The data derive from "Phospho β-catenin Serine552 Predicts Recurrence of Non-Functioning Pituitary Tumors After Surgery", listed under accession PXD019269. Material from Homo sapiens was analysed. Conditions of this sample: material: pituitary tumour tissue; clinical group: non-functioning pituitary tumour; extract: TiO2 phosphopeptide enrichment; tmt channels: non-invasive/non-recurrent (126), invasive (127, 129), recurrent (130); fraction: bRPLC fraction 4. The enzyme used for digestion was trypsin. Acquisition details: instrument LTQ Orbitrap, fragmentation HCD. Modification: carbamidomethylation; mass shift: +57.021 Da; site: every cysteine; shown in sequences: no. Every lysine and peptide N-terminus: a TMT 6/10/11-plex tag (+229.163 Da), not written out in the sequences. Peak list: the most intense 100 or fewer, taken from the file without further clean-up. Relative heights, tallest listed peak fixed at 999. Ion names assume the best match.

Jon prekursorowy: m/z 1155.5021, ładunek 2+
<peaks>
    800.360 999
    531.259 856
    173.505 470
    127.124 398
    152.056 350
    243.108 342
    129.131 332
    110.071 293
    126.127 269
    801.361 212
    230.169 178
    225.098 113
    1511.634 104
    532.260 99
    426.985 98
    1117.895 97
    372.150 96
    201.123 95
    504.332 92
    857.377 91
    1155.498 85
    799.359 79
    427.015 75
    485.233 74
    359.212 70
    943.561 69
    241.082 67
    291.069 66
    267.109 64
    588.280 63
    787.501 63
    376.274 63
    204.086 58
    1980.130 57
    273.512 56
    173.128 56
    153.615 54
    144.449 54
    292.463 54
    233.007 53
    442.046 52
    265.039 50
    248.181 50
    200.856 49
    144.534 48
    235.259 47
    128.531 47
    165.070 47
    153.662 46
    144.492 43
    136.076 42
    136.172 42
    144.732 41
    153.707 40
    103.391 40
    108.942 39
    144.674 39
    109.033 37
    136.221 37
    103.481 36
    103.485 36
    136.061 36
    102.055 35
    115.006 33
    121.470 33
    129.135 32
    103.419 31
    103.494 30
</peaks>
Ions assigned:
ion	m/z
y2	243.108
y3	372.150
y4	485.233
y7	799.359
b1	359.212
b3	531.259
b4	588.280
b6	800.360
b7	857.377
b15	1511.634
y2-H2O	225.098
p++	1155.498
internal-EH	267.109
Imm-E	102.055
Imm-H	110.071
cleaved tag	230.169
reporter ion	126.127
reporter ion	127.124
reporter ion	129.131
reporter ion	129.135
b3 isotope	532.260
b6 isotope	801.361
Possible identities:
1. EGDGPDGPADDGAGAQADLEHS 0.90
Modified residues: only the fixed ones | Elemental formula: C90[13C]4H141N26[15N]O41 | Intensity explained: 61% | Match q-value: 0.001 | Protein match: Pro-opiomelanocortin (POMC, P01189) | Residues: 187-208 | Measured neutral mass: 2308.990 Da | Cleavage: one end was not made by the enzyme | Stretches of unproven order: G2-D3, P5-D6, P8-A15, Q16-D18, H21-S22